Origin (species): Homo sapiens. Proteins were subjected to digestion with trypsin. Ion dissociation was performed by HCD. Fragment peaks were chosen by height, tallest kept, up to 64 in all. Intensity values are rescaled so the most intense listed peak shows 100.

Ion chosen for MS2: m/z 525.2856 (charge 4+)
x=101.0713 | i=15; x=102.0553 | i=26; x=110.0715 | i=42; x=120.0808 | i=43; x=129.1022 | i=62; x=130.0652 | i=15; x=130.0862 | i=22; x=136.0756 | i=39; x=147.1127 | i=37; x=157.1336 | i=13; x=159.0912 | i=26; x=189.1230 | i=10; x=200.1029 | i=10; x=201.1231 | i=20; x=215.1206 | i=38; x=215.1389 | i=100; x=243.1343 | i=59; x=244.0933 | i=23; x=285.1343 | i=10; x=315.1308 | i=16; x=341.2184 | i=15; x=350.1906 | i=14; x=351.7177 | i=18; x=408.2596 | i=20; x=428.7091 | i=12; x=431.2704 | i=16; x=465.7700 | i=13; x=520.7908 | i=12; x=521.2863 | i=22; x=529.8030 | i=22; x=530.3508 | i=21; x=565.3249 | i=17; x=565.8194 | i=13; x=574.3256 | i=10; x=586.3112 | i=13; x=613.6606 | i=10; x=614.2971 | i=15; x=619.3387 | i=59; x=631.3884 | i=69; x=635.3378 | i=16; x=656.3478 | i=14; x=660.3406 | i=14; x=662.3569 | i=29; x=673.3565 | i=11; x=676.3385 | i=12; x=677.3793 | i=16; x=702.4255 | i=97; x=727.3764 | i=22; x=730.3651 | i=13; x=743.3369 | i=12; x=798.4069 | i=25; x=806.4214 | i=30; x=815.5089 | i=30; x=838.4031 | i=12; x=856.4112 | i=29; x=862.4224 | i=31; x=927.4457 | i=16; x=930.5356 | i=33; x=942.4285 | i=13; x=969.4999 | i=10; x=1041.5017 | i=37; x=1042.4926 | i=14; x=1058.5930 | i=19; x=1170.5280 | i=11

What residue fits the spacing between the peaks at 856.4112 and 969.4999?
The residue mass of leucine or isoleucine (L/I) is 113.0841, which matches the gap of 113.0887.

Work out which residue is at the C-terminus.
K = lysine.

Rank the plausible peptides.
#1 LEVERDNLAQDLATVRQK (almost certain)

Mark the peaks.
| m/z | ion |
|---|---|
| 101.0713 | immonium Q |
| 102.0553 | immonium E |
| 129.1022 | y1-18 |
| 130.0862 | y1-17 |
| 147.1127 | y1 |
| 200.1029 | int(AQ) |
| 201.1231 | int(TV) |
| 215.1389 | a2 |
| 243.1343 | b2 |
| 244.0933 | int(QD) |
| 315.1308 | int(AQD) |
| 351.7177 | y6(2+) |
| 408.2596 | y7(2+) |
| 428.7091 | b7(2+) |
| 431.2704 | y3 |
| 465.7700 | y8(2+) |
| 520.7908 | parent-18(4+) |
| 521.2863 | y9-17(2+) |
| 529.8030 | y9(2+) |
| 530.3508 | y4 |
| 565.3249 | y10(2+) |
| 586.3112 | y15(3+) |
| 619.3387 | y16(3+) |
| 631.3884 | y5 |
| 662.3569 | y17(3+) |
| 702.4255 | y6 |
| 815.5089 | y7 |
| 838.4031 | b7-18 |
| 856.4112 | b7 |
| 930.5356 | y8 |
| 969.4999 | b8 |
| 1058.5930 | y9 |

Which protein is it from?
Glial fibrillary acidic protein (GFAP, P14136), residues 137 to 154.